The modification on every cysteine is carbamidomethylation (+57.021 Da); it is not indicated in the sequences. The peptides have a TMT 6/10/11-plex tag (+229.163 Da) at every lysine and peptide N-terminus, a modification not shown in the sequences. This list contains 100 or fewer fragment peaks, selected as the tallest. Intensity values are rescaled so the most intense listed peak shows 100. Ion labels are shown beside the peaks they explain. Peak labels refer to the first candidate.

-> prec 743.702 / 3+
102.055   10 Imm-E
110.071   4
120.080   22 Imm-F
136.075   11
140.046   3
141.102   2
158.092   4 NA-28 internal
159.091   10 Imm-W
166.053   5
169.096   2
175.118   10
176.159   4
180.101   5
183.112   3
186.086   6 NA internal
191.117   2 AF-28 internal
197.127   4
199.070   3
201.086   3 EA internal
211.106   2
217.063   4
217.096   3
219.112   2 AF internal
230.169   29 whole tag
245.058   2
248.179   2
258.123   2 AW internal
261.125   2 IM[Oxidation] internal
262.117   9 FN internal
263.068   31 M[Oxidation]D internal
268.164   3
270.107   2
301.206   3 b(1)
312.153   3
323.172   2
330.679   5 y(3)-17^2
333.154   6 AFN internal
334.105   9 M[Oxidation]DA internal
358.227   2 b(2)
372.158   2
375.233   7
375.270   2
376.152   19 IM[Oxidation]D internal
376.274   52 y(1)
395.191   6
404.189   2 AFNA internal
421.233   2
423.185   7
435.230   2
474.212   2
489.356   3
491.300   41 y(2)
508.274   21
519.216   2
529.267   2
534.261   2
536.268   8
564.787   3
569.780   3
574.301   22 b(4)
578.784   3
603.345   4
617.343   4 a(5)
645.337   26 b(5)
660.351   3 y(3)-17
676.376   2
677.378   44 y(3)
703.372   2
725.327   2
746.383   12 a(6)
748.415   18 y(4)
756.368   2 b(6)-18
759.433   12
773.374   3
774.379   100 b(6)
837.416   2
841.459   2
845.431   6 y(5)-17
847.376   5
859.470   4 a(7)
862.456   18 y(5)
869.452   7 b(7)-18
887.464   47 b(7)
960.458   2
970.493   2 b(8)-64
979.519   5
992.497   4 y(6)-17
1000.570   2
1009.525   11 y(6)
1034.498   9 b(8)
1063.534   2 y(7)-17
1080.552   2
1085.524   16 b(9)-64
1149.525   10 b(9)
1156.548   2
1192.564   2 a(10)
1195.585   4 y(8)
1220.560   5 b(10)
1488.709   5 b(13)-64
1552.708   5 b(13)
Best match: AGSEAEIM[Oxidation]DAFNAWDK
How sure: 99%
Mods: oxidation on M8
Formula: C92[13C]8H151N21[15N]2O32S
Calculated mass: 2228.0825 Da
Explained intensity: 76%
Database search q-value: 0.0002
Protein's organism: Nematostella vectensis
Precursor neutral mass: 2228.084 Da

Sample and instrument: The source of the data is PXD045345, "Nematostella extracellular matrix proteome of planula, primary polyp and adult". The biological material was derived from Nematostella vectensis. Enzyme used for proteolysis: trypsin. Recorded on Q Exactive.